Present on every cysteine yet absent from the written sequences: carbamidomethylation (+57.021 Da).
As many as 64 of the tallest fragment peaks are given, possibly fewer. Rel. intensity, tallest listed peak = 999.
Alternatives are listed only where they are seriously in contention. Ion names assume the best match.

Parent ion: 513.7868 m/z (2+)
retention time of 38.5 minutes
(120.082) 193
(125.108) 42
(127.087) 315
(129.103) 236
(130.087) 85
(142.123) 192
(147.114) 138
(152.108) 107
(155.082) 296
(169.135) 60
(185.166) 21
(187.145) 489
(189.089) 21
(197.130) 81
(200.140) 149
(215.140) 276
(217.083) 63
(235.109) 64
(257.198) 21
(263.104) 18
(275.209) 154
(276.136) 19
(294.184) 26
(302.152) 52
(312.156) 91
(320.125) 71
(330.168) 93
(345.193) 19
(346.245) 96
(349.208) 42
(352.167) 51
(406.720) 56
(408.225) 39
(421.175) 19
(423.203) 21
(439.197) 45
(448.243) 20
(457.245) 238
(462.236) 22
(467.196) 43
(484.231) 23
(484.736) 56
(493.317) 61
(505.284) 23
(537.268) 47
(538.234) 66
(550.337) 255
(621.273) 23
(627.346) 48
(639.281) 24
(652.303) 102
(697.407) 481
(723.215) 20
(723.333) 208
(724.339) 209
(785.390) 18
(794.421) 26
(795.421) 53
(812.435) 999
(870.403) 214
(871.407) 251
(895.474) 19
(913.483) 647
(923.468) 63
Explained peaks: imm F (120.082) | y1-H2O (129.103) | y1-NH3 (130.087) | y1 (147.114) | a2 (187.145) | internal TD-CO (189.089) | b2-H2O (197.130) | internal AK (200.140) | b2 (215.140) | internal TD (217.083) | internal DF-CO (235.109) | y2-H2O (257.198) | internal DF (263.104) | y2 (275.209) | internal GFA (276.136) | b3-H2O (312.156) | internal DFG (320.125) | b3 (330.168) | y3 (346.245) | y6^2+ (349.208) | internal FGF (352.167) | y7^2+ (406.720) | internal TDFG (421.175) | internal FGFA (423.203) | y8-H2O^2+ (448.243) | y8^2+ (457.245) | internal DFGF (467.196) | y4 (493.317) | y5 (550.337) | y6 (697.407) | y7-H2O (794.421) | y7 (812.435) | y8-H2O (895.474) | y8 (913.483)
Assignment: LTDFGFAKK [confident]
Modified residues: none; Theoretical neutral mass: 1025.5546 Da; Precursor error: +4.3 ppm; Backbone bonds with an ion: 8 of 8; Neutral mass: 1025.559 Da; Stretches of unproven order: none

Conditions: The biological material was derived from Homo sapiens. Enzymatic digestion was performed using trypsin. Fragmentation = HCD.